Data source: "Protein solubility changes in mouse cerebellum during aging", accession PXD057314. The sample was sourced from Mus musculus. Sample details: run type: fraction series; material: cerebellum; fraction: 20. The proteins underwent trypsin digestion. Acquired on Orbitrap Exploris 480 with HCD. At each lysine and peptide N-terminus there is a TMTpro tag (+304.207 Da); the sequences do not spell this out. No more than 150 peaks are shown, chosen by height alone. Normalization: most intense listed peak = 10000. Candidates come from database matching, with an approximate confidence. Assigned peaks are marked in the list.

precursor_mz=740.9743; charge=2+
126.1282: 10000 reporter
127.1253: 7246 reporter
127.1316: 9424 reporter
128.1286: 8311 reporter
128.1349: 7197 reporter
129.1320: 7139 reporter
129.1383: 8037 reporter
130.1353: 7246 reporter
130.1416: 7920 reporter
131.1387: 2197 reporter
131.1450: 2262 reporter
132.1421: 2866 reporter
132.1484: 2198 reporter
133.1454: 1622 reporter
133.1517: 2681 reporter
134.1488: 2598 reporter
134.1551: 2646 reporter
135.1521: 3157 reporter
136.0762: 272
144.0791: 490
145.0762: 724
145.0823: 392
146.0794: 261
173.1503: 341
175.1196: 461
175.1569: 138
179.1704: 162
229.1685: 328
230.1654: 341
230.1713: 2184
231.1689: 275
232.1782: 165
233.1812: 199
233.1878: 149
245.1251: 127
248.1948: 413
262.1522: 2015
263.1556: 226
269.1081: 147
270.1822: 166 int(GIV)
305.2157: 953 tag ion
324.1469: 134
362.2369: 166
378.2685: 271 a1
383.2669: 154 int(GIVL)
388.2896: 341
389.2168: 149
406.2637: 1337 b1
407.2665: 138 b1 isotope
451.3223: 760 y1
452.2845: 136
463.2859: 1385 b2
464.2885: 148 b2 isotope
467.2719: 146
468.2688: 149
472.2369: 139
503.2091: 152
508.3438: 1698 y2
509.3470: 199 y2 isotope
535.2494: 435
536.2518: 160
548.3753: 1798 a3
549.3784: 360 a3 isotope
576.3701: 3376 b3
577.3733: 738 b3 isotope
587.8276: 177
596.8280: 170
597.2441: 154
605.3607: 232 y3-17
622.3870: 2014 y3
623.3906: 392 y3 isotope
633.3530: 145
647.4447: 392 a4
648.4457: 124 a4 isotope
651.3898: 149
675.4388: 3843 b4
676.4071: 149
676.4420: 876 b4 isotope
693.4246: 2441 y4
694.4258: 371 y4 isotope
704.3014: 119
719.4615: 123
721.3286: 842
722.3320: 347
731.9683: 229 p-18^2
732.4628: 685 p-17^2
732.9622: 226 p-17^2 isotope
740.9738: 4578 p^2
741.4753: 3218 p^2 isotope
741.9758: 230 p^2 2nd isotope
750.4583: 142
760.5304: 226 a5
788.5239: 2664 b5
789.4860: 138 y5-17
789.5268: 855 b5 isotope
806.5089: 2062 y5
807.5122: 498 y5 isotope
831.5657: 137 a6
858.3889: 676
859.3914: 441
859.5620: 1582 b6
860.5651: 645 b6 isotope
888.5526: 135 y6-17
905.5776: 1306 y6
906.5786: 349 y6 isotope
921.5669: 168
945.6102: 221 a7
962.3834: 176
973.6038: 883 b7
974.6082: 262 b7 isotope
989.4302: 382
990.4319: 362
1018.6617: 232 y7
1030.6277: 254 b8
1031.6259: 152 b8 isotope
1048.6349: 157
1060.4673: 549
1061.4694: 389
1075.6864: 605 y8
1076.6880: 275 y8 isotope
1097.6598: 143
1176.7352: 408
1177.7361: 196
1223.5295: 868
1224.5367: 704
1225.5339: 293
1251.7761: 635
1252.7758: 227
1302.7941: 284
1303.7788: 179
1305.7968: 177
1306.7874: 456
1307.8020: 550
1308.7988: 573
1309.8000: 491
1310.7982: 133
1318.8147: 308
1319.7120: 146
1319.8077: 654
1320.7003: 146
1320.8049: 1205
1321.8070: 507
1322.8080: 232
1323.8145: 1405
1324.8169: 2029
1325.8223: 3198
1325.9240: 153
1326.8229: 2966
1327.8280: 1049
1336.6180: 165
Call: TGIVLANGK
Confidence in the match: near certain, 99%
Mods: only the fixed ones; Precursor error: +4.7 ppm; Bonds covered: 8 of 8; Protein: Microtubule-associated protein 1A (Map1a, Q9QYR6); Location: 227-235; Taxon: Mus musculus; Order not fixed by the main ion series: none